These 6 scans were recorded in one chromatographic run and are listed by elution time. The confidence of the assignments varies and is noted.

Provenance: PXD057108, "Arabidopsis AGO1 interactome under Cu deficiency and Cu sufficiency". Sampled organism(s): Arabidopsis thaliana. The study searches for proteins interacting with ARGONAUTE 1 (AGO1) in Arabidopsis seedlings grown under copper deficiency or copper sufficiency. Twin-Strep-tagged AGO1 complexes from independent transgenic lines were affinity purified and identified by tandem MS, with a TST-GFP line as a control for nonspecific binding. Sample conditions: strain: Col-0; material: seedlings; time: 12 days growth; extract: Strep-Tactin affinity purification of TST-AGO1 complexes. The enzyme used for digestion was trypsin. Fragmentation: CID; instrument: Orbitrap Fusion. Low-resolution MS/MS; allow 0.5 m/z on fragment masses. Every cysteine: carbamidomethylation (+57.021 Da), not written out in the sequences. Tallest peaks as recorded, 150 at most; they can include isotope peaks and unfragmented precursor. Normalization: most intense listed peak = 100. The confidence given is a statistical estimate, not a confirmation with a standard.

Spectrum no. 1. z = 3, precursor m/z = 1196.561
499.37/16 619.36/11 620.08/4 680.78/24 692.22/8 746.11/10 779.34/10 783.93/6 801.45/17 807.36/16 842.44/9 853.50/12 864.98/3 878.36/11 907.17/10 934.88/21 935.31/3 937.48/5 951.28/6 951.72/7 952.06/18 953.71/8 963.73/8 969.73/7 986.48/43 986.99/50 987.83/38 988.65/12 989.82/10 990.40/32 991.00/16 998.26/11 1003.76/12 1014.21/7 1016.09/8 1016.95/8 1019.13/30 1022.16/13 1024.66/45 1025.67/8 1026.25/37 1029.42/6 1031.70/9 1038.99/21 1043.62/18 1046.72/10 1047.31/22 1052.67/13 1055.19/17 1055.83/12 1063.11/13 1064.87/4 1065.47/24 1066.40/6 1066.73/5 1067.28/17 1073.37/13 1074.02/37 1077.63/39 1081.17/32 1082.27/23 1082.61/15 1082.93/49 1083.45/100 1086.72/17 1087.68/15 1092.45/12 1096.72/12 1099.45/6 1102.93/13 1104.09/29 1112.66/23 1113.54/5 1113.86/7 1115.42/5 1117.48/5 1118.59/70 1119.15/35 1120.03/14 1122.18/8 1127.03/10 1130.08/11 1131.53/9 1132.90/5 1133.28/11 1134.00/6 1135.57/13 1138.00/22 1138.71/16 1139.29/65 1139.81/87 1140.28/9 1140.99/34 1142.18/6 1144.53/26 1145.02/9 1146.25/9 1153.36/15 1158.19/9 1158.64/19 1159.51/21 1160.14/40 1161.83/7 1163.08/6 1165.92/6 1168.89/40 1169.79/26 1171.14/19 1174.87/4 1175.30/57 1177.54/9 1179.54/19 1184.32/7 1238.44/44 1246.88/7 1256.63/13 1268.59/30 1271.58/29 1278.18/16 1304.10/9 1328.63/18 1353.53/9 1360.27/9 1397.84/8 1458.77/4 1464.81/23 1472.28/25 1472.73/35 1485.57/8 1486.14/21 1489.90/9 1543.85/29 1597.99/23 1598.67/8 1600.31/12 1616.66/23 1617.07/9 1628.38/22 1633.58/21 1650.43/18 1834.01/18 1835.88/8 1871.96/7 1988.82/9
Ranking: {"M(+15.99)SPGGSIFTSAPNQ(+0.98)SHPPGSASDKGESGPGEPPHLR": "45%", "M(+15.99)SPGGSIFTSAPN(+0.98)QSHPPGSASDKGESGPGEPPHLR": "25%", "M(+15.99)SPGGSIFTSAPNQSHPPGSASDKGESGPGEPPHLR picked at isotope +1": "10%"}
Peaks accounted for (first sequence):
619.36: y5
1175.30: y11
986.48: y20++
1055.19: y21++
1268.59: y25++
1304.10: y26++
1600.31: y32++
1118.59: y34+++
1052.67: b11
1616.66: b16
934.88: b19++
1271.58: b26++
990.40: b31+++
1029.42: y10-NH3
1458.77: y14-NH3
1131.53: b12-H2O
1598.67: b16-H2O
1046.72: y10 or y21-NH3++

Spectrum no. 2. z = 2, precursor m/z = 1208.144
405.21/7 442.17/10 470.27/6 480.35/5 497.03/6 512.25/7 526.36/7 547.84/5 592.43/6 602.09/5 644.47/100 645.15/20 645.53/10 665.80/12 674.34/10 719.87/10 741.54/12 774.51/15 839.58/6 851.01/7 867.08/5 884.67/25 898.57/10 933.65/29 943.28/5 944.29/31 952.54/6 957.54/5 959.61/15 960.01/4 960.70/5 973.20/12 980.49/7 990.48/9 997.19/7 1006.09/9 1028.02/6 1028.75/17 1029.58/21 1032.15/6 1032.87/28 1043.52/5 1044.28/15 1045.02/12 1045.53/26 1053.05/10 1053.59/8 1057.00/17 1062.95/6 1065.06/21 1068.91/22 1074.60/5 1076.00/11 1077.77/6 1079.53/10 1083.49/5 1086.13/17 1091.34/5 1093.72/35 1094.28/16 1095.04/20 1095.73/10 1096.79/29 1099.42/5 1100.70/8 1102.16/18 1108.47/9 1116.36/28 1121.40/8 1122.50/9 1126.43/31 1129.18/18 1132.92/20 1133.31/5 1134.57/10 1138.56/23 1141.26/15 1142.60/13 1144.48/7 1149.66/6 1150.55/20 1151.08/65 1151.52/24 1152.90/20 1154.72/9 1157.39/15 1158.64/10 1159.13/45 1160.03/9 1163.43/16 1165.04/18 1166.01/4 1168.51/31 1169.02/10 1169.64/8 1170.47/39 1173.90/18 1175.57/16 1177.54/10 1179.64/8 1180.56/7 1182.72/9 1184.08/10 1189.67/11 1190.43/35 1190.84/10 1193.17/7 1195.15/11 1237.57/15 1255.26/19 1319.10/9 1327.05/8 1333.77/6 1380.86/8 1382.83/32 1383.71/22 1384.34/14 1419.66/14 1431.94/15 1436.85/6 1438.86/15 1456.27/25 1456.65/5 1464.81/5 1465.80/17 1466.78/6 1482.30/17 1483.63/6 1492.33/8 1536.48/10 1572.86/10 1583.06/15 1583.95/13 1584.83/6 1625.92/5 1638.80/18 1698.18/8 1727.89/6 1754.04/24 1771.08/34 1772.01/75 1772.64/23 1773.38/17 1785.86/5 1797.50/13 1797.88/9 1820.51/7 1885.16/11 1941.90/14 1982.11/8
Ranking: {"LSSKDSTITVGTQ(+0.98)HSLDPLTSVK": "85%"}
Bonds covered: 8 of 22; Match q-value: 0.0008; Residues the ladder does not order: L1-D5, T7-T9, V10-T12, S15-D17, P18-L19, T20-K23
Peaks accounted for:
644.47: y6
959.61: y9
1096.79: y10
1797.88: y17
1885.16: y18
943.28: y18++
933.65: b9
1190.43: b12
1456.65: b14
1772.01: b17
1982.11: b19
741.54: y7-H2O
1464.81: y14-H2O
1465.80: y14-NH3
1438.86: b14-H2O
1754.04: b17-H2O
1466.78: y14-NH3 isotope

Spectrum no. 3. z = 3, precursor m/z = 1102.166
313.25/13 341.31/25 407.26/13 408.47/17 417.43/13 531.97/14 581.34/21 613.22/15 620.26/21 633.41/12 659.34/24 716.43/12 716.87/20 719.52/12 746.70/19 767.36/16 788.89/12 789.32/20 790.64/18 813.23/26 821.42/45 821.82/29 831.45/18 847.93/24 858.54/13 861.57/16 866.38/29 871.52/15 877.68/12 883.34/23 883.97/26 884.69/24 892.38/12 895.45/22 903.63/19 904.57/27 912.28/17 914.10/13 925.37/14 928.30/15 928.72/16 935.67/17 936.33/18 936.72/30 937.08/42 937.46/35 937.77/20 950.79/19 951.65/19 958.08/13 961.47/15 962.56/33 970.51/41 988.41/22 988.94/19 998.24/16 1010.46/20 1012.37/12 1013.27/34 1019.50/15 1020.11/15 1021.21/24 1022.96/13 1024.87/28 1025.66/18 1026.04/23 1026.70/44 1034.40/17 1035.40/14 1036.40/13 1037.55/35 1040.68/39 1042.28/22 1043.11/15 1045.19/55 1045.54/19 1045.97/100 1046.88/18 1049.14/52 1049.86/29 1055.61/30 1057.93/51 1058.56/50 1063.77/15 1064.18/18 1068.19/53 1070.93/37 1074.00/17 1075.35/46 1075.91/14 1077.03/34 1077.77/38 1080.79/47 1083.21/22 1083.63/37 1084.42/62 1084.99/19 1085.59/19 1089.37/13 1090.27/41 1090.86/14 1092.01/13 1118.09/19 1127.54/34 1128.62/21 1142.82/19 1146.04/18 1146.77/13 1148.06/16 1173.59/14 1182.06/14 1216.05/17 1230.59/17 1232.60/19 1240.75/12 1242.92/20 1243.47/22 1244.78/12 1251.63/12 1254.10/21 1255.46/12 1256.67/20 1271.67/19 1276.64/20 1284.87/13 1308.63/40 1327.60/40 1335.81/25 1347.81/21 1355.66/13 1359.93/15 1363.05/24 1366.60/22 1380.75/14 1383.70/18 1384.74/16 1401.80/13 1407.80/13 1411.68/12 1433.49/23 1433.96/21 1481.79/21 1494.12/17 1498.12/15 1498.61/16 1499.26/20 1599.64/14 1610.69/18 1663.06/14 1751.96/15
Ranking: {"YVDKYGANVDGYSPIYNENEWSASGDVYK picked at isotope +1": "50%"}
Peaks accounted for:
581.34: y5
1012.37: y9
1255.46: y11
1498.61: y13
831.45: y14++
936.72: y16++
1090.27: y19++
1254.10: y22++
1010.46: b9
716.87: b13++
821.82: b15++
903.63: b16++
1024.87: b18++
1146.77: b20++
1366.60: y12-H2O
1327.60: b12-H2O

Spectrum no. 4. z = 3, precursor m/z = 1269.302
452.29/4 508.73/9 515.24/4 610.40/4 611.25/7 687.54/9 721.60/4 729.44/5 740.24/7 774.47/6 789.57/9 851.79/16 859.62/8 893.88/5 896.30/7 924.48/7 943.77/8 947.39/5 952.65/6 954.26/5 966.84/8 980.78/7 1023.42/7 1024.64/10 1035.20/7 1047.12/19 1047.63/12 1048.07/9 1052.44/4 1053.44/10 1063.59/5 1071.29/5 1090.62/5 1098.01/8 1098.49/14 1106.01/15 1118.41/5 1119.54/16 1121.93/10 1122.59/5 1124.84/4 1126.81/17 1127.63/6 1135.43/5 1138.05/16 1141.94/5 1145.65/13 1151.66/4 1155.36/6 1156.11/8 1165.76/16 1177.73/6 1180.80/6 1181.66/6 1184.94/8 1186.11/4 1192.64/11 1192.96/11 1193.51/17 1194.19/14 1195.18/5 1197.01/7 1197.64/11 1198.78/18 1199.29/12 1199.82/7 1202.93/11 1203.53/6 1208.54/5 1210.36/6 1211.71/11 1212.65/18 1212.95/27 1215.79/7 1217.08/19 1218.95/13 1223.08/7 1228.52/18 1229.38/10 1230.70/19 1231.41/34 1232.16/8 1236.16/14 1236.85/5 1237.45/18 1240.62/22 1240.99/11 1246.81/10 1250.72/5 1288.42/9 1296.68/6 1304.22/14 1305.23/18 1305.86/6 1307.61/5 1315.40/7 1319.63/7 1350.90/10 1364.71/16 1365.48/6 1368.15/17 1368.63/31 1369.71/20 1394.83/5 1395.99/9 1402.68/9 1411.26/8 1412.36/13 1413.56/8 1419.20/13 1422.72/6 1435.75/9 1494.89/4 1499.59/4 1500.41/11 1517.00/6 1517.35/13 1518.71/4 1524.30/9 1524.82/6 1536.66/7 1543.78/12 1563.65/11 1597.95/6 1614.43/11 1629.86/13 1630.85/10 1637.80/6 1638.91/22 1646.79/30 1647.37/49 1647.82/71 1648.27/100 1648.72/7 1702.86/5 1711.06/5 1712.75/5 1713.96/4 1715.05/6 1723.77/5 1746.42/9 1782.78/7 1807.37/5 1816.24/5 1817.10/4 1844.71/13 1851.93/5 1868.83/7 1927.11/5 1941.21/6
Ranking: {"IVTAKPAESSSPPASSSDFEDLFKDTPNLTTQQ(+0.98)APK": "25%", "IVTAKPAESSSPPASSSDFEDLFKDTPNLTTQ(+0.98)QAPK": "25%", "IVTAKPAESSSPPASSSDFEDLFKDTPNLTTQQAPK picked at isotope +1": "20%", "IVTAKPAESSSPPASSSDFEDLFKDTPN(+0.98)LTTQQAPK": "15%"}
Peaks accounted for (first sequence):
774.47: y7
1098.49: y10
1702.86: y15
1047.63: y18++
1368.63: y25++
1563.65: y29++
1647.37: y31++
1198.78: y34+++
610.40: b6
1597.95: b17
1712.75: b18
1246.81: b24++
1304.22: b25++
1746.42: b33++
1296.68: y12-H2O

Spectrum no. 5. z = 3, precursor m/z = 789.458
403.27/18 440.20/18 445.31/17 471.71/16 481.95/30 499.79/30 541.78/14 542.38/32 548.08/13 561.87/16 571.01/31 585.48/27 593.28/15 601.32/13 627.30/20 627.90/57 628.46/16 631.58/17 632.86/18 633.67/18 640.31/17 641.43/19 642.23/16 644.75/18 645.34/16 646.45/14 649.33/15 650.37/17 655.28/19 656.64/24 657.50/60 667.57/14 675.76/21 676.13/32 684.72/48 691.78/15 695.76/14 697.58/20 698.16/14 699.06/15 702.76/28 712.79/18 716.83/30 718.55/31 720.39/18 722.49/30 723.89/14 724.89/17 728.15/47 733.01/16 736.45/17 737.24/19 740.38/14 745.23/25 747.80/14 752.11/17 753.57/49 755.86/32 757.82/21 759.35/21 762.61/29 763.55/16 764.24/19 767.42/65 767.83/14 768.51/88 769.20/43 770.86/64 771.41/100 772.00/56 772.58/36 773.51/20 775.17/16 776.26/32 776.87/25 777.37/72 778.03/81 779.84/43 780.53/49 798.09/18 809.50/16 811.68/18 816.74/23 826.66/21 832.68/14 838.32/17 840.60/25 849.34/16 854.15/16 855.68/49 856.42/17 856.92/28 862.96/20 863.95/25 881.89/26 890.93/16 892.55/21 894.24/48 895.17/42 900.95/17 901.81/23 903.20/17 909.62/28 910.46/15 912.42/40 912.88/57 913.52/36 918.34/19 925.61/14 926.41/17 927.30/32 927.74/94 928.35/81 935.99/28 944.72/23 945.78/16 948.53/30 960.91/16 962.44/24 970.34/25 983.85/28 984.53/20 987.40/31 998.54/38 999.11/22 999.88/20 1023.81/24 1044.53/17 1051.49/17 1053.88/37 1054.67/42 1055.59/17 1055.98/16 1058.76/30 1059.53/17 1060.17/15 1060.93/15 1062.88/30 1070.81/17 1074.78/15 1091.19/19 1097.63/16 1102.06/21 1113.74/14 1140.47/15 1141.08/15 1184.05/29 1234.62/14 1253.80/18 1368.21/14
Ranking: {"DIALANKETLIAGGPFVLPLANK picked at isotope +1": "55%"}
Peaks accounted for:
445.31: y4
542.38: y5
655.28: y6
998.54: y9
755.86: y15++
1253.80: b12
684.72: b14++
733.01: b15++
912.88: b18++

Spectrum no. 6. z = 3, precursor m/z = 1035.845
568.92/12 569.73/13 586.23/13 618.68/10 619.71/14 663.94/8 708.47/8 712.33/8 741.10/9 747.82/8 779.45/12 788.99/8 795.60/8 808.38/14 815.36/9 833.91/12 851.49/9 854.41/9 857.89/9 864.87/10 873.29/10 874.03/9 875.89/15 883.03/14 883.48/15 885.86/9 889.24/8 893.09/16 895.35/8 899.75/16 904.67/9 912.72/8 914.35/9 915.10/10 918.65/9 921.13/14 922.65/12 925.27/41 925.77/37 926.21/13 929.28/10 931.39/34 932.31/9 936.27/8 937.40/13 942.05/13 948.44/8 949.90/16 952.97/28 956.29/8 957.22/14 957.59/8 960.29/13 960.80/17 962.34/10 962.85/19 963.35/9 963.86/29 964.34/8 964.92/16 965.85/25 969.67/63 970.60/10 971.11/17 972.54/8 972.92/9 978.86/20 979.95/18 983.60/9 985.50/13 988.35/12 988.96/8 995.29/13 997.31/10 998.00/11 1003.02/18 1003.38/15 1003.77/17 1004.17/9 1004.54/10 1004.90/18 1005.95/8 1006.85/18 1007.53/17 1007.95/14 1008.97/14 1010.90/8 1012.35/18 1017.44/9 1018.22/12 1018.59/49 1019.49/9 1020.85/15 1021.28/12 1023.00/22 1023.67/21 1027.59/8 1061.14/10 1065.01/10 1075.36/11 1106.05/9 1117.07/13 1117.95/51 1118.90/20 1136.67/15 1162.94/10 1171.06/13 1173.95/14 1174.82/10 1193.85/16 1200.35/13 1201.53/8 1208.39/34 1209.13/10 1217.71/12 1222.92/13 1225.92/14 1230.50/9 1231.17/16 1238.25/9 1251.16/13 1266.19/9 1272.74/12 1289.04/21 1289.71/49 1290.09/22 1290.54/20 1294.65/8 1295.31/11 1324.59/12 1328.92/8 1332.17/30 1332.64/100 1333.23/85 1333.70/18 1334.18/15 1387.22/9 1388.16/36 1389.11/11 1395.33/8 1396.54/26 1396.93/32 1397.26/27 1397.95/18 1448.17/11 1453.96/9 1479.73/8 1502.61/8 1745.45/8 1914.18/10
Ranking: {"SLLQ(+0.98)SDDLYQYILETSVYPREPESMK": "20%", "SLLQSDDLYQYILETSVYPREPESMK picked at isotope +1": "20%", "SLLQSDDLYQ(+0.98)YILETSVYPREPESMK": "10%"}
Peaks accounted for (first sequence):
1136.67: y9
712.33: y12++
1117.07: y18++
1231.17: y20++
1332.17: y22++
1396.93: y23++
931.39: y23+++
873.29: b8
985.50: b17++
1193.85: b20++
1018.59: b9-H2O
1019.49: b9-H2O isotope